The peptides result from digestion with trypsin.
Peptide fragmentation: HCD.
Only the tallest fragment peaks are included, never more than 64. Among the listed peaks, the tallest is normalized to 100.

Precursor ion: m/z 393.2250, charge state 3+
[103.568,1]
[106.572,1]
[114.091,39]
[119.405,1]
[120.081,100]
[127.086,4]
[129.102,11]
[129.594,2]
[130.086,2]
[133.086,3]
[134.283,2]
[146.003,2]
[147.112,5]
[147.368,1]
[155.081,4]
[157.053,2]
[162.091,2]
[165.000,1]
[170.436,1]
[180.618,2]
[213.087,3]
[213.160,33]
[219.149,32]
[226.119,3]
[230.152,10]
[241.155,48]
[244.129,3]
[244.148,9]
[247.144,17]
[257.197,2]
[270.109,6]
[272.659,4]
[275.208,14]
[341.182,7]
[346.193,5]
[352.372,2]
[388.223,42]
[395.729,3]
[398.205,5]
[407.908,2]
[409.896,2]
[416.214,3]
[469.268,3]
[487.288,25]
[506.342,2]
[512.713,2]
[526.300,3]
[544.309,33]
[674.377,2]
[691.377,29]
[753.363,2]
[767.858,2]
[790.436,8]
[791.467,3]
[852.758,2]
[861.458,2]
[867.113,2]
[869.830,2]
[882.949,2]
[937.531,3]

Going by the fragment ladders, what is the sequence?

The neutral mass calculated from the precursor m/z 393.2250 and charge 3+ is 1176.653 Da.

From the C-terminus, the y series, with water plus one proton (19.018) as its origin:
y1 147.112: +128.094 = K
y2 275.208: +128.096 = K
y(n) 544.309: +269.101 = residues left unassigned
y(n) 790.436: +246.127 = a gap (could be F + V, in either order)
How far from the last y ion to MH+? 387.22 = residues left unassigned

b ladder as read from the N-terminus, with a proton (1.007) as the base:
b(n) 241.155: +240.148 = residues left unassigned
b(n) 388.223: +147.068 = F
b(n) 487.288: +99.065 = V
b(n) 691.377: +204.089 = a gap (could be F + G, in either order)

From b 487.288, y 544.309 and the neutral mass: 147.07 = F
From b 691.377, y 544.309 and the neutral mass: 57.02 = G
From b 691.377, y 275.208 and the neutral mass: 212.08 = a gap (could be D + P, in either order)

Reading, N- to C-terminus: <gap 240.148>FVFG<gap 212.08>KK (unresolved stretches are given as masses).

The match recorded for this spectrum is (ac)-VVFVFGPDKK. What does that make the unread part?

(ac)-VV accounts for the 240.148 gap (calc. 240.147).
PD accounts for the 212.08 gap (calc. 212.080).
Calculated mass 1176.654 Da; observed 1176.653 Da.

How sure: 99%
Peak annotations: a1 114.091 | Imm-F 120.081 | int(GP-CO) 127.086 | y1-H2O 129.102 | y2-NH3²⁺ 129.594 | y1-NH3 130.086 | y1 147.112 | int(GP) 155.081 | int(PD) 213.087 | a2 213.160 | int(VF-CO) 219.149 | b2 241.155 | int(DK) 244.129 | y4²⁺ 244.148 | int(VF) 247.144 | y2-H2O 257.197 | int(GPD) 270.109 | y5²⁺ 272.659 | y2 275.208 | int(PDK) 341.182 | y6²⁺ 346.193 | b3 388.223 | y7²⁺ 395.729 | int(GPDK) 398.205 | y8²⁺ 469.268 | b4 487.288 | y5-H2O 526.300 | y5 544.309 | b6 691.377 | y7 790.436 | y8 937.531